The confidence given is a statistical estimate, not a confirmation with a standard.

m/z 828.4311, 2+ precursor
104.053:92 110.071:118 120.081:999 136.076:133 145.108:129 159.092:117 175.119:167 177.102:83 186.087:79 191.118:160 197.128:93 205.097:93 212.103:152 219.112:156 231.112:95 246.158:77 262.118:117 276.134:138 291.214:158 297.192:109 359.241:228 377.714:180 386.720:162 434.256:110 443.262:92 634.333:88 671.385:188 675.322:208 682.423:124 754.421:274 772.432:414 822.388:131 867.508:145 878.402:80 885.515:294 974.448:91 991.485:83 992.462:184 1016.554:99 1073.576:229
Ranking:
1) (itraq4)-TLPTNTLMGFGAFAA, probability 99%
Mass error: -2.1 ppm
Share of listed intensity explained: 59%
Cleavages seen: 7 of 14
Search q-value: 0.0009
Specificity: one end was not made by the enzyme
Stretches of unproven order: P3-N5, F10-A15
Fragment assignments:
| m/z | ion |
|---|---|
| 246.158 | b1+ |
| 359.241 | b2+ |
| 671.385 | b5+ |
| 772.432 | b6+ |
| 885.515 | b7+ |
| 1016.554 | b8+ |
| 1073.576 | b9+ |
| 754.421 | b6-H2O+ |
| 867.508 | b7-H2O+ |
| 177.102 | internal-GF-CO |
| 191.118 | internal-AF-CO |
| 205.097 | internal-GF |
| 219.112 | internal-AF |
| 262.118 | internal-GFG |
| 276.134 | internal-FGA |
| 104.053 | immonium M |
| 120.081 | immonium F |
| 145.108 | cleaved tag |

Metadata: Source species: Mus musculus. The peptides come from proteins digested with trypsin. Run on Q Exactive.